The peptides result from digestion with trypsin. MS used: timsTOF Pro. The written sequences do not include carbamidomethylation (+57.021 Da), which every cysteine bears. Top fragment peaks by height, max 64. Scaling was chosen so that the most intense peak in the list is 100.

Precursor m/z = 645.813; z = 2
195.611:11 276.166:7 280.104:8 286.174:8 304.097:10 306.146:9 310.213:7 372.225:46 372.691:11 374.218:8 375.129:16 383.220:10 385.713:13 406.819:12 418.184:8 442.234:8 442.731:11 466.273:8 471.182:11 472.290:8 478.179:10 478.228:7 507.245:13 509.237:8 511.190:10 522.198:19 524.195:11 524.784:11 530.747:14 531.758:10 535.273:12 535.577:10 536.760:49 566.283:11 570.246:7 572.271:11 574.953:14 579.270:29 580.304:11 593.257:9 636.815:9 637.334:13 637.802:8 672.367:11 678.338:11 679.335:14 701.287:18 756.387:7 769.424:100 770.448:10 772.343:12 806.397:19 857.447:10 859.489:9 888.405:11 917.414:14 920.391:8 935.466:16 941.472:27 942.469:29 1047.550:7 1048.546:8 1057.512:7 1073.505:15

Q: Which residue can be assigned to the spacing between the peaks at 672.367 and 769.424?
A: A residue mass of 97.053, that of proline (P), matches the observed gap of 97.057.

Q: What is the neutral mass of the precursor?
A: Neutral mass = 2 × (m/z − 1.00728) = 1289.611 Da.

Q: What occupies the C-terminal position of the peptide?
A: Lysine (K).

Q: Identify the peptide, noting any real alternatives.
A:
1. FAMGDPSNVPAGK: 99%

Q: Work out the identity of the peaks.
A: 769.424 is y8+, 536.760 is y11++, 372.225 is y4+, 942.469 is y10+ isotope, 941.472 is y10+, 522.198 is b5+, 672.367 is y7+, 442.731 is y9++, 572.271 is y12++, 304.097 is MGD internal, 636.815 is precursor-H2O++

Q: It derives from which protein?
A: ModeA, molybdenum ABC transporter, periplasmic molybdenum-binding protein (modA, Q579Z5), residues 128 to 140.

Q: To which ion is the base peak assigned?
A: The ion observed at m/z 769.424 is y8+. It represents the last 8 residues (PSNVPAGK), charge 1+.

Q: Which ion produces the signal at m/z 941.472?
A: Ion: y10+. m/z: 941.472. Corresponds to the last 10 residues (GDPSNVPAGK), charge 1+.

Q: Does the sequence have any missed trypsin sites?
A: There are none.